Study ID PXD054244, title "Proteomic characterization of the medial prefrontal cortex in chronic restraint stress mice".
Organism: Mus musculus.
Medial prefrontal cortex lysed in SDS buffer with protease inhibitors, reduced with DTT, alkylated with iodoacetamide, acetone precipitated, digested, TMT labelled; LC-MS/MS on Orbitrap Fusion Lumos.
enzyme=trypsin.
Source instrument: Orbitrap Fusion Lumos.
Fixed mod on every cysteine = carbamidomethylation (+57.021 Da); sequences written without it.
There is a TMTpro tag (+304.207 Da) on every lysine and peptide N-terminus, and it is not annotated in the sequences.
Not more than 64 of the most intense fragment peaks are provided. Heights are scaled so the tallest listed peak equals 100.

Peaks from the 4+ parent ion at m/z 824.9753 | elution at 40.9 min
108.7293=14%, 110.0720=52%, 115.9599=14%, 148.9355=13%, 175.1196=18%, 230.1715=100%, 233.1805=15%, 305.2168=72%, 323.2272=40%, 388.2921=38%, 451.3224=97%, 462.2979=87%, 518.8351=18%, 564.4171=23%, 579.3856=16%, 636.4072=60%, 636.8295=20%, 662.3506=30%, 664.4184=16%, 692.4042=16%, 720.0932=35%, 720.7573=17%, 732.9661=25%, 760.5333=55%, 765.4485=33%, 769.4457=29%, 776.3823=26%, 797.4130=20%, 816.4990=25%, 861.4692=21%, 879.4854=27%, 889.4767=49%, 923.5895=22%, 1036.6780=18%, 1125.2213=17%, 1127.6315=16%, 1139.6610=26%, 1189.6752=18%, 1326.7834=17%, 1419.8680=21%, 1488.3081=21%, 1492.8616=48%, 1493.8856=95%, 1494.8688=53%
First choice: AKDLPTFKDNDFLNEGQK, probability 90%
Monoisotopic mass: 3295.8559 Da; Error: +4.9 ppm; Bonds covered: 8 of 17; Protein: Phosphatidylinositol 5-phosphate 4-kinase type-2 beta (Pip4k2b, Q80XI4); Residues: 232-249; Measured neutral mass: 3295.872 Da
Peak labels:
451.3224: y1
462.2979: b3++
305.2168: cleaved tag
636.4072: y3
720.0932: b11+++
765.4485: y4
879.4854: y5
1139.6610: y7
923.5895: b3
861.4692: y5-H2O
518.8351: b4++
1036.6780: b4
579.3856: y2